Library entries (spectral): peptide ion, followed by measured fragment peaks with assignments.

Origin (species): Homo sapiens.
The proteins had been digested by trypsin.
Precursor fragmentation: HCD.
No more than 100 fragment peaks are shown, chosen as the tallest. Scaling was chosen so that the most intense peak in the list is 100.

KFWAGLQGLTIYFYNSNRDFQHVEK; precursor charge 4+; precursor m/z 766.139
110.071 10 H immonium
120.081 7 F immonium
129.102 19 y_1-H2O
130.065 3
136.076 18 Y immonium
143.118 6 GL-CO internal
147.113 3 y_1
159.092 7 W immonium
171.112 3 GL internal
187.144 16 LT-CO internal
215.139 7 LT internal
237.135 3 HV internal
242.150 4 LQ internal
249.159 5
254.150 6 GLT-H2O internal
258.143 5 y_2-H2O
272.160 3 GLT internal
276.150 6
283.144 10 YF-CO internal
299.171 3 GLQ internal
311.139 5 YF internal
315.144 3 WAG internal
334.154 3 FW internal
375.224 10 y_3
382.207 3
400.232 3
428.226 3 WAGL internal
430.740 2
444.739 8 b_8(2+)
450.265 2
462.254 6 b_3
487.285 3
512.281 10 y_4
533.287 7 b_4
542.801 5 b_10-H2O(2+)
551.805 9 b_10(2+)
581.756 2
585.345 7
590.309 16 b_5
630.307 3 y_10(2+)
631.287 3
641.295 3
655.288 5
675.397 4 a_6
687.329 9 y_11(2+)
703.393 22 b_6
704.819 5
705.302 2
720.423 3
722.821 4
736.820 10
760.349 4 y_12-NH3(2+)
761.884 2 p-NH3(4+)
762.136 3 p-NH3(4+)+i
768.862 34 y_12(2+)
781.047 3
786.346 7
787.408 6 y_6
793.359 3
814.430 3 b_7-NH3
831.449 10 b_7
833.374 3
833.889 5 y_13-NH3(2+)
842.395 51 y_13(2+)
844.383 5
850.875 8
859.876 3
871.447 5 b_8-NH3
873.467 2
888.471 31 b_8
893.421 3
893.923 4
907.417 3
914.925 5 y_14-H2O(2+)
915.420 10 y_14-NH3(2+)
916.396 3
923.928 100 y_14(2+)
956.501 3
957.943 4
958.436 5
971.960 3 y_15-NH3(2+)
980.470 30 y_15(2+)
984.536 3 b_9-NH3
1001.557 12 b_9
1022.488 6 y_16-NH3(2+)
1025.444 2
1030.995 45 y_16(2+)
1060.438 3
1084.594 18 b_10-H2O
1087.544 3 y_17(2+)
1102.603 15 b_10
1107.042 5 y_18-H2O(2+)
1116.048 12 y_18(2+)
1172.519 4
1197.682 2 b_11-H2O
1215.687 6 b_11
1335.576 8
1373.652 2 y_11
1472.635 3
1549.694 3
Match confidence: firm

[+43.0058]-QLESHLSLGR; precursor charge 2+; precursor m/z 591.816
120.081 4
129.066 10
129.102 10
130.086 5
136.076 6
143.118 5 LG-CO internal
144.077 29 a_1
147.113 8
158.093 10 y_1-NH3
159.091 4
171.113 5 LG internal
172.072 88 b_1
173.128 5 LS-CO internal
175.119 40 y_1
187.108 5
196.145 8
197.103 10 SH-CO internal
197.129 11
199.181 15
201.123 6 LS internal
214.155 15
215.114 8 y_2-NH3
215.139 11 LE-CO internal
223.108 14
223.155 7 HL-CO internal
224.140 7
225.098 22 SH internal
225.123 7 LE-H2O internal
229.119 5
232.140 15 y_2
240.134 43 SLG-H2O internal
242.149 8
243.134 6 LE internal
251.150 9 HL internal
258.109 19
258.144 4 SLG internal
260.197 4
268.129 9 b_2-NH3
271.176 4
275.139 7
284.124 5
285.156 26 b_2
303.134 6
304.129 5
328.198 5 y_3-NH3
336.130 6 ESH-H2O internal
338.182 10 SHL internal
341.703 31 y_6(2+)
345.224 16 y_3
353.182 6
354.141 5 ESH internal
357.177 6
359.156 6
365.182 4
369.177 6
371.194 6
385.219 22 y_7(2+)
397.172 9 b_3-NH3
414.199 6 b_3
415.231 4 y_4-NH3
425.215 5 SHLS internal
432.256 97 y_4
439.231 4
440.211 6
440.735 11 y_8-H2O(2+)
449.741 9 y_8(2+)
467.225 5 LESH internal
506.283 14 y_9(2+)
527.298 29
536.247 5
545.341 92 y_5
550.262 9
552.794 7
560.251 4
561.307 17
561.800 32
570.314 4
574.293 8
578.257 9
583.302 18 p-NH3(2+)
586.322 4
603.253 5
621.265 4 b_5-NH3
638.292 5 b_5
645.370 6
651.322 5
682.400 56 y_6
751.422 8 y_7-H2O
752.415 5
758.410 4
760.409 5
769.432 100 y_7
824.412 5
880.464 12 y_8-H2O
898.474 76 y_8
946.460 9
947.476 4
993.555 4 y_9-H2O
1011.558 38 y_9
1075.515 6
Match confidence: firm

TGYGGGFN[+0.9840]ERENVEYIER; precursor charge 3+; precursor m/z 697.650
119.050 1
120.082 2 F immonium
131.083 4 a_2
136.076 63 Y immonium
159.077 8 b_2
175.120 8 y_1
193.098 8 GY-CO internal
198.088 1
221.094 6 GY internal
277.120 1
278.116 2 GYG internal
297.161 1
304.131 2 b_3-H2O
304.163 1 y_2
322.142 5 b_3
379.162 1 b_4
452.975 1
454.206 1
580.312 9 y_4
604.315 6 y_9(2+)
617.287 1
632.288 1
639.298 1
644.966 3 y_16(3+)
657.962 2
659.824 4 y_10-H2O(2+)
660.326 4 y_10-H2O(2+)+i
668.831 81 y_10(2+)
677.299 2
677.648 1
685.981 2
691.653 6 p-H2O(3+)
691.983 10 p-NH3(3+)
703.341 2
709.360 5 y_5
717.336 2 y_11-H2O(2+)
717.838 2 y_11-NH3(2+)
725.846 1
726.345 19 y_11(2+)
740.672 2
784.005 2
799.877 7 y_12(2+)
827.893 2
828.393 13 y_13(2+)
848.389 1 y_14-NH3(2+)
849.373 1
856.410 2
856.900 35 y_14(2+)
876.399 2 y_15-H2O(2+)
876.906 6 y_15-NH3(2+)
884.922 14
885.413 100 y_15(2+)
952.920 2
966.456 4
966.943 22 y_16(2+)
995.453 11 y_17(2+)
995.954 18 y_17(2+)+i
1051.516 1 y_8
1266.986 1
1454.141 1
1552.533 1
1802.278 1
1899.272 1
Match confidence: good